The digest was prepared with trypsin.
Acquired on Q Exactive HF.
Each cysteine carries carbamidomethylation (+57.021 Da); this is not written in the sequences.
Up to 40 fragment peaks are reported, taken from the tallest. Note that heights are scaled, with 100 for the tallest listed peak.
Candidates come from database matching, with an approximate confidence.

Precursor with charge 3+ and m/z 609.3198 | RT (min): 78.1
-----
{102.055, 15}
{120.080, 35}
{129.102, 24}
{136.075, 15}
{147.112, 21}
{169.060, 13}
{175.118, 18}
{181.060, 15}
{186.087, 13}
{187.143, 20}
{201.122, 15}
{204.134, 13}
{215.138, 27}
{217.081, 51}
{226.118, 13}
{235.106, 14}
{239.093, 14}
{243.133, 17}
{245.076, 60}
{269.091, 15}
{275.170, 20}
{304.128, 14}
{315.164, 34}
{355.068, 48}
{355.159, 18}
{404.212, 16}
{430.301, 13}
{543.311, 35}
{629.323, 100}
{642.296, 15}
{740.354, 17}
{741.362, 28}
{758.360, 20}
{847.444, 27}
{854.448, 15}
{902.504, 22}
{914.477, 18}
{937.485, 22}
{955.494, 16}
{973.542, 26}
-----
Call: GQYGHVVLTLEPQEAGK (99%)
Modifications: none
Chemical formula: C81H128N22O26
Monoisotopic mass: 1824.9370 Da
Intensity explained: 46%
Backbone bonds with an ion: 11 of 16
Explained peaks: 102.055 [immonium E], 129.102 [y1-H2O], 136.075 [immonium Y], 147.112 [y1], 169.060 [b2-NH3], 186.087 [b2], 204.134 [y2], 275.170 [y3], 315.164 [y6(2+)], 355.159 [internal-EPQ], 404.212 [y4], 629.323 [y6], 642.296 [b6], 740.354 [y7-H2O], 741.362 [b7], 758.360 [y7], 854.448 [b8], 937.485 [b9-H2O], 955.494 [b9]